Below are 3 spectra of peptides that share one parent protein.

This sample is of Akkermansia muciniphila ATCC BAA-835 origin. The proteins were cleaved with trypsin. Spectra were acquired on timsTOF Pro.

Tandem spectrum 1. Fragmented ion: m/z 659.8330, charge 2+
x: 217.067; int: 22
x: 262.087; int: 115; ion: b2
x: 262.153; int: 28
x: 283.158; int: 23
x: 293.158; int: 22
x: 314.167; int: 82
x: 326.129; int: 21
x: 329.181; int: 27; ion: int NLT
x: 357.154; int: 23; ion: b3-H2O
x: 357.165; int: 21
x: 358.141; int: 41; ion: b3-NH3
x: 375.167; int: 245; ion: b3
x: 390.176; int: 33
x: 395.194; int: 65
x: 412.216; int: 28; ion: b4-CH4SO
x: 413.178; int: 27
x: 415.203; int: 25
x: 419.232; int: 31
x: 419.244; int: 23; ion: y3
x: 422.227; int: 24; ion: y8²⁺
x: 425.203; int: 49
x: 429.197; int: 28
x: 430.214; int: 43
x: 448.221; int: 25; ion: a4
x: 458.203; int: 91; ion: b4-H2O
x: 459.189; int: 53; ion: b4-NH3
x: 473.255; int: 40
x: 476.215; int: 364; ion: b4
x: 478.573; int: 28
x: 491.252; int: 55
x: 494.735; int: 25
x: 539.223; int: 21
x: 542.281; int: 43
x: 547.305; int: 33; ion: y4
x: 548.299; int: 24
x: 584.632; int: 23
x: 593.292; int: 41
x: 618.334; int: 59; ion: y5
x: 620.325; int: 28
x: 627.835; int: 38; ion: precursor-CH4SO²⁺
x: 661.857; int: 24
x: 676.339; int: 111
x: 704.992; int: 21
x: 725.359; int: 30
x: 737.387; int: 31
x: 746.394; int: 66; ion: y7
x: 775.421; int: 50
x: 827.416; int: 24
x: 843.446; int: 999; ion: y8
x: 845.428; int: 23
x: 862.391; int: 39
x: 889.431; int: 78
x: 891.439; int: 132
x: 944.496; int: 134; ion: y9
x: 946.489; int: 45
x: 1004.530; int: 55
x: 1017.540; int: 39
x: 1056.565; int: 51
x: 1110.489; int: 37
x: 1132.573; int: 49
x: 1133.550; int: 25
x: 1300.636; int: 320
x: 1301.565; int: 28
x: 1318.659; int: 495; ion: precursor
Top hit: M[Oxidation]NLTPGAAQMLR
How sure: 99%

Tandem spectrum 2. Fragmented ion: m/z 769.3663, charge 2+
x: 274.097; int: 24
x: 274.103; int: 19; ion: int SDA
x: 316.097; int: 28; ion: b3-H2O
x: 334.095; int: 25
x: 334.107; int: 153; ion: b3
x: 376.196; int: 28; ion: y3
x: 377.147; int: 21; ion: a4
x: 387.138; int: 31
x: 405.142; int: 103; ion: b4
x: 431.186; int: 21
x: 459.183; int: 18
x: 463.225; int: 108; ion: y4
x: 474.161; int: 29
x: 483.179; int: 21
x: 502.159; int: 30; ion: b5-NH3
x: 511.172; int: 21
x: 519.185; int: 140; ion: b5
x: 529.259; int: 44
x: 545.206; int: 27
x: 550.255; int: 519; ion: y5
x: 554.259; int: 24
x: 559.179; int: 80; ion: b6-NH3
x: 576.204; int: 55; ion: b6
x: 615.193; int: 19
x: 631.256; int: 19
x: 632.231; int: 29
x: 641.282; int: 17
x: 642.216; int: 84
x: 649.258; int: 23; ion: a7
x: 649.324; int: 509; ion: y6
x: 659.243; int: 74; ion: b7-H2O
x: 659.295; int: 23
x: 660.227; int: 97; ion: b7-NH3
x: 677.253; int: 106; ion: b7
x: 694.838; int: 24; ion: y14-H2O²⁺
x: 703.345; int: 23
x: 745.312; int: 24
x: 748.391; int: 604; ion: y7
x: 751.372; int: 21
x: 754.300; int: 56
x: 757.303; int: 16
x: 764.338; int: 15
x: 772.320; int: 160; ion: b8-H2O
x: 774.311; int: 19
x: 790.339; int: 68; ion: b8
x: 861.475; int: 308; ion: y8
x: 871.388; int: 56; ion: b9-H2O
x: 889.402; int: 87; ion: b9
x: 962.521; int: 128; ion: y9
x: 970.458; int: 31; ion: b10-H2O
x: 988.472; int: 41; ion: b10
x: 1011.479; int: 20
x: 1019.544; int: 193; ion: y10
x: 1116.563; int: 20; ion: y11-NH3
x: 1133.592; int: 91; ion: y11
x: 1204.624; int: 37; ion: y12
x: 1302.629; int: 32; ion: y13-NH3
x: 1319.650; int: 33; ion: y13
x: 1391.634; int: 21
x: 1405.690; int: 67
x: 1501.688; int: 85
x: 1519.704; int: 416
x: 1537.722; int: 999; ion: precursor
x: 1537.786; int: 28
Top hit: MSDANGTIVVSSNSR
How sure: 99%

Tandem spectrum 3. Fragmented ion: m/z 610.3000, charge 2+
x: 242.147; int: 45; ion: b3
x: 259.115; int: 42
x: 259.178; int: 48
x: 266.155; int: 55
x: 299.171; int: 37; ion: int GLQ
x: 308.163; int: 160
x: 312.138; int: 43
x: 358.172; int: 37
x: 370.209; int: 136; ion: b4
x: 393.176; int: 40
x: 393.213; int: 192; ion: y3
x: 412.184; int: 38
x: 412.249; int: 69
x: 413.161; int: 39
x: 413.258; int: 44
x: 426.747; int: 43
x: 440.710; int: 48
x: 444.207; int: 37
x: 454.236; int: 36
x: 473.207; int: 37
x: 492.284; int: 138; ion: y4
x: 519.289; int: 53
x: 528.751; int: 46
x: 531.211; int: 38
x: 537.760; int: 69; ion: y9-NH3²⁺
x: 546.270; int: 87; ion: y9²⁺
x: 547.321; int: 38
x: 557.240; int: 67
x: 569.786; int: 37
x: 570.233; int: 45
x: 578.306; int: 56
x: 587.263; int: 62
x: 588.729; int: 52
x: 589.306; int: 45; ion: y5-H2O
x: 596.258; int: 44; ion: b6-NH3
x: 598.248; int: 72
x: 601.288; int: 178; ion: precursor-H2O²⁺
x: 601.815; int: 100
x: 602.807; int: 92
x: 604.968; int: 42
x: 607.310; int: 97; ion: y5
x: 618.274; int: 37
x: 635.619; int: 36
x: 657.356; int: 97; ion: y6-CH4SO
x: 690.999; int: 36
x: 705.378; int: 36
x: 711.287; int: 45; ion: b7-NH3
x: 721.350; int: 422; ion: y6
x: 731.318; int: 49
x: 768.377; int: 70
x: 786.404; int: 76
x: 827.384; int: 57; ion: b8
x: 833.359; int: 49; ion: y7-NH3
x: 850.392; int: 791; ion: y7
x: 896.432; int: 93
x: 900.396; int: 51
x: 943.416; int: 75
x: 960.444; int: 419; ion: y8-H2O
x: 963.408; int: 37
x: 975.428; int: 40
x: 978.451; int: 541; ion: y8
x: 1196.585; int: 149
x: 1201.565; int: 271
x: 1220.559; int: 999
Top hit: AGLQENDVM[Oxidation]VK
How sure: 99%

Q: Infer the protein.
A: PDZ/DHR/GLGF domain protein (Amuc_1844, B2UN50).

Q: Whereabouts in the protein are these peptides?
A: AGLQENDVMVK (93-103), MNLTPGAAQMLR (220-231), MSDANGTIVVSSNSR (259-273).

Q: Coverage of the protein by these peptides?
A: 38 out of 319 residues (12%).